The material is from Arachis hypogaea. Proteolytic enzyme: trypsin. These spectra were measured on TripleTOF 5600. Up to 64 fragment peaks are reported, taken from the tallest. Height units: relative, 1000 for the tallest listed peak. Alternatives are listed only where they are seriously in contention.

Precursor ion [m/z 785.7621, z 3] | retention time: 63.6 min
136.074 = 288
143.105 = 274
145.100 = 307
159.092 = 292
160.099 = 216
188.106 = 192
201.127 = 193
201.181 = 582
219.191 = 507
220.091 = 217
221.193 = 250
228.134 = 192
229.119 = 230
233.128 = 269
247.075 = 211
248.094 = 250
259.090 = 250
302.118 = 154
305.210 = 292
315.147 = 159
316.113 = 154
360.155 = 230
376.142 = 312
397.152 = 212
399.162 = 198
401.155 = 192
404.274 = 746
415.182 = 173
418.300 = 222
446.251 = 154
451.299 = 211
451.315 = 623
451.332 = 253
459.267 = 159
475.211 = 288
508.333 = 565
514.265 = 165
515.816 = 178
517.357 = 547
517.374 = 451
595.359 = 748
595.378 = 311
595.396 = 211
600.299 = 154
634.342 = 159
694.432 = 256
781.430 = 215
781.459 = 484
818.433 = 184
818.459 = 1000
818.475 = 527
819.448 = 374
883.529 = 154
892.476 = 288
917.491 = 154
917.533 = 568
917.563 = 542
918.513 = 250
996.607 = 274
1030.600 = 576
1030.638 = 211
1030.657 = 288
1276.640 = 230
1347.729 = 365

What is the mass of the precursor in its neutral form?
2354.264 Da, obtained as 3 × (m/z − 1.00728).

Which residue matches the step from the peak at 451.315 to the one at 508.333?
gap=57.018; residue=glycine (G); residue mass=57.021

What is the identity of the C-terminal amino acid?
The residue is lysine (K).

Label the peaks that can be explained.
- immonium W, 159.092
- intact tag, 305.210
- int(LMD), 360.155
- b1, 404.274
- y5-H2O++, 446.251
- y1, 451.315
- y2, 508.333
- int(LWDV), 514.265
- b2, 517.357
- y3, 595.378
- y4, 781.459
- y12-NH3++, 818.433
- b4, 818.475
- y5-NH3, 892.476
- b5, 917.533
- b6, 1030.638
- b9, 1347.729

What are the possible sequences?
[+304.2054]-VLWDVLMDAVQWSGK[+304.2054]
Match probability: 0.99